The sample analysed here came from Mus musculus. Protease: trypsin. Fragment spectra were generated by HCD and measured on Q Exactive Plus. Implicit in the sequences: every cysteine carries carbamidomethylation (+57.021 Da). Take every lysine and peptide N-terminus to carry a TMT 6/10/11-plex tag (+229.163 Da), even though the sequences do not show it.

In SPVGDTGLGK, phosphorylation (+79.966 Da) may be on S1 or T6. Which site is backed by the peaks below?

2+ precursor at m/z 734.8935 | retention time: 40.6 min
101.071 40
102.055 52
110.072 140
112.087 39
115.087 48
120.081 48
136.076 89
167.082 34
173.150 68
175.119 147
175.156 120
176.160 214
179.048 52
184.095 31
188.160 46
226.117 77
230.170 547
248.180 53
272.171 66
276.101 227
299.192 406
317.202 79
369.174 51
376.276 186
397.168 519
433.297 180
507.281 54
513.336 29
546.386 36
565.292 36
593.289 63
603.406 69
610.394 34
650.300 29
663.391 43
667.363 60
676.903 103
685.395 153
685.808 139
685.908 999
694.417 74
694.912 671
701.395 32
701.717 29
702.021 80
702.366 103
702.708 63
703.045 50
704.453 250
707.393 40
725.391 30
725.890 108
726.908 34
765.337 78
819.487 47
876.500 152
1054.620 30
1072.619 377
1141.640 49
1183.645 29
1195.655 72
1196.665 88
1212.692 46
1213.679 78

For b1 at 397.168, y5 at 704.453 and y9 at 1072.619, S1 gives a match and placement on T6 gives none. S1 is the modified position, so the peptide reads S(+79.97)PVGDTGLGK.

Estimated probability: 0.99
Ion assignments: 230.170 intact tag, 369.174 a1, 376.276 y1, 397.168 b1, 433.297 y2, 546.386 y3, 565.292 a3, 593.289 b3, 603.406 y4, 667.363 b5-H3PO4, 685.908 prec-H3PO4^2, 704.453 y5, 725.890 prec-H2O^2, 765.337 b5, 876.500 y7, 1072.619 y9